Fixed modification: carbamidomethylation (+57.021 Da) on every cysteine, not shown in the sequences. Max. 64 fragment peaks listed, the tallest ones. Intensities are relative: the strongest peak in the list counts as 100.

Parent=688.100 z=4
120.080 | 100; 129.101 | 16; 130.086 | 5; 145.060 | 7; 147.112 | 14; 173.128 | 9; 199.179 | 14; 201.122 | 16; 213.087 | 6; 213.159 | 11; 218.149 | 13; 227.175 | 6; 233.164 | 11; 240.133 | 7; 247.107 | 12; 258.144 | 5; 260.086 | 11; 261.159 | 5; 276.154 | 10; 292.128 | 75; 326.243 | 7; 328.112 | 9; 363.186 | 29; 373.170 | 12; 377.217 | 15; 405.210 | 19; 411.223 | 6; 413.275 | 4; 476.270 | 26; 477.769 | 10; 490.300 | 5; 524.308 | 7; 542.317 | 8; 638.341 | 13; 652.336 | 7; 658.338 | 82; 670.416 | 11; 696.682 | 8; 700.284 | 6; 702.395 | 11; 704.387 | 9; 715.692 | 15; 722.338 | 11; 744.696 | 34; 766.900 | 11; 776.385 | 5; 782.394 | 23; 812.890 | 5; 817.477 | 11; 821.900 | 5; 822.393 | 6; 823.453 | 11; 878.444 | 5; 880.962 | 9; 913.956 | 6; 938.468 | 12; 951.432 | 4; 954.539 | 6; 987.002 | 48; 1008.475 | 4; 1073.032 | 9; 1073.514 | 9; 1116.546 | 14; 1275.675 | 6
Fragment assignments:
y1+	147.112
y2+	218.149
y7+	704.387
y8+	817.477
y9+	954.539
y9++	477.769
y12+	1275.675
y12++	638.341
y13++	702.395
y14++	766.900
y15++	823.453
y16++	880.962
y17++	938.468
y18++	987.002
y18+++	658.338
y19+++	696.682
y20++	1073.032
y20+++	715.692
y21++	1116.546
y21+++	744.696
y22+++	782.394
b2+	145.060
b3+	292.128
b4+	405.210
y1-H2O+	129.101
y1-NH3+	130.086
y2-NH3+	201.122
a4+	377.217
int. IL-CO	199.179
int. DP	213.087
int. IL	227.175
int. FI-CO	233.164
int. EK-H2O	240.133
int. EK	258.144
int. SGD	260.086
int. FI	261.159
int. DPD	328.112
int. LSGD	373.170
imm. F	120.080
Rank 1: SGFILSGDPDDIEKPSHHLTNSAIAK
Confidence: high, 99%
PTMs: none
Matched intensity: 76%
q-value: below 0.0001
Organism: Caenorhabditis elegans

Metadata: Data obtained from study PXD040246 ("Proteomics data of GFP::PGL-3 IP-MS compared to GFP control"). Species: Caenorhabditis elegans. Sample conditions: material: embryos; treatment: heat stress (26 °C); extract: GFP-Trap immunoprecipitation. Protease for the digest: trypsin. Mass spectrometer: Orbitrap Exploris 480. Fragmentation method: HCD.